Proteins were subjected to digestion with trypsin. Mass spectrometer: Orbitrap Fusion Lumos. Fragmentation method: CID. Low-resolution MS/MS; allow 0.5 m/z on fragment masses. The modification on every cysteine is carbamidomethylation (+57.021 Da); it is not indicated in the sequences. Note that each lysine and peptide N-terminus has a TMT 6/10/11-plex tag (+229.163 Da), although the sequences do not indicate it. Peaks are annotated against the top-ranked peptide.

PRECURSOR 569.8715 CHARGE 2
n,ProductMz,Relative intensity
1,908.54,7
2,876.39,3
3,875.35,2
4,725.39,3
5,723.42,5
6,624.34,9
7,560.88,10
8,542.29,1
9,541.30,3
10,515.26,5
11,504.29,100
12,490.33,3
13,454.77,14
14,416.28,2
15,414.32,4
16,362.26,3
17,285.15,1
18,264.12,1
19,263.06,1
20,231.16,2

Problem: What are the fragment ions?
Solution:
m/z 231.16: y2
m/z 414.32: b2
m/z 515.26: y5
m/z 560.88: prec-H2O++
m/z 624.34: b4
m/z 723.42: b5
m/z 725.39: y7
m/z 908.54: b7

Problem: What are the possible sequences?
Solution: AIPIVGQVL
Chance of being right: 0.99

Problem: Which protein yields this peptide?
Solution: Microsomal triglyceride transfer protein large subunit (Mttp, D4A1W8), residues 286 to 294.